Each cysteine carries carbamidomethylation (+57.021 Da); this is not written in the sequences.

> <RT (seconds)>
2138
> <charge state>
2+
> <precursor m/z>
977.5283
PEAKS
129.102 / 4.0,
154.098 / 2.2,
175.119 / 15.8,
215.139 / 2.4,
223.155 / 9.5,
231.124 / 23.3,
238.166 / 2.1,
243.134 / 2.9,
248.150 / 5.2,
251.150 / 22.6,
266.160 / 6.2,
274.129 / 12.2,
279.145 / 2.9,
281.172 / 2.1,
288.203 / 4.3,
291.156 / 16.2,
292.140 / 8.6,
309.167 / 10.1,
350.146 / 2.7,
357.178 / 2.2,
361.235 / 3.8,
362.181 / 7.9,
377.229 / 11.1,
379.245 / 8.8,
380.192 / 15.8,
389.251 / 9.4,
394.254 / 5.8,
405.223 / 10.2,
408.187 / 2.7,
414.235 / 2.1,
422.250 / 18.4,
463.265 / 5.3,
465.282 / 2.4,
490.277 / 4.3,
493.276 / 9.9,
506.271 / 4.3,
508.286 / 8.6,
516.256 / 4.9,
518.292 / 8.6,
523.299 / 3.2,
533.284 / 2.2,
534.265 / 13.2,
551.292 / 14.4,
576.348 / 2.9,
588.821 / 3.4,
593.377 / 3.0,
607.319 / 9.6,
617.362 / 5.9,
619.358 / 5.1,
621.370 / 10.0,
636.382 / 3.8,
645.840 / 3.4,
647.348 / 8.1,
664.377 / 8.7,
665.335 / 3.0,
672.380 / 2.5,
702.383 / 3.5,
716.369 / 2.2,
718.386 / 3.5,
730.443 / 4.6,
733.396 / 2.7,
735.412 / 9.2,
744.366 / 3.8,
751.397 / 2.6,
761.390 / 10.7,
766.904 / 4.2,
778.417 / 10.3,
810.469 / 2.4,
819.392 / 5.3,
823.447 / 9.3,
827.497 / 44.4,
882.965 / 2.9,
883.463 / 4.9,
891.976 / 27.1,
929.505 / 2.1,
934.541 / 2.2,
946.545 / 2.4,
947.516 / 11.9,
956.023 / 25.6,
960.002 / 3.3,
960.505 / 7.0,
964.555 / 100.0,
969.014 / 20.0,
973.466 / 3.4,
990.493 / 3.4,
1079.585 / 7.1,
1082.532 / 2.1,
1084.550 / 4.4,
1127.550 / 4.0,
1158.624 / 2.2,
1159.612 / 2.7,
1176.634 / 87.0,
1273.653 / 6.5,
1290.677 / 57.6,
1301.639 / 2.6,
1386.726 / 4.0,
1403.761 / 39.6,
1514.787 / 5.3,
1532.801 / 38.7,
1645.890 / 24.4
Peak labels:
175.119: y1
288.203: y2
389.251: y3
518.292: y4
617.362: y5
730.443: y6
827.497: y7
964.555: y8
1079.585: y9
1176.634: y10
588.821: y10++
1290.677: y11
645.840: y11++
1403.761: y12
702.383: y12++
1532.801: y13
766.904: y13++
1645.890: y14
823.447: y14++
891.976: y15++
309.167: b2
422.250: b3
551.292: b4
664.377: b5
778.417: b6
990.493: b8
1127.550: b9
810.469: y7-NH3
946.545: y8-H2O
1158.624: y10-H2O
1159.612: y10-NH3
1273.653: y11-NH3
1386.726: y12-NH3
1514.787: y13-H2O
882.965: y15-H2O++
883.463: y15-NH3++
291.156: b2-H2O
292.140: b2-NH3
405.223: b3-NH3
533.284: b4-H2O
534.265: b4-NH3
647.348: b5-NH3
761.390: b6-NH3
973.466: b8-NH3
281.172: a2
394.254: a3
523.299: a4
636.382: a5
969.014: precursor-NH3++
215.139: int TL
223.155: int HL-CO
243.134: int LE
251.150: int HL
350.146: int PDH
357.178: int EIN
362.181: int HLE-H2O
380.192: int HLE
493.276: int HLEI
Leading candidate: [Carbamyl]-KHLEINPDHPIVETLR, 99%
Modified residues: carbamylation on the N-terminus
Calculated monoisotopic mass: 1953.0432 Da
Intensity explained: 76%
Bond coverage: 15 of 15
Observed mass: 1953.042 Da

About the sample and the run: Species of origin: Homo sapiens. Conditions of this sample: clinical group: histologically normal; time: fetal; material: testis; extract: basic reversed-phase peptide fractionation; method: basic reversed-phase fractionation, LTQ Orbitrap Elite; fraction: 03. The protein sample was treated with trypsin for digestion. Fragmentation mode: HCD.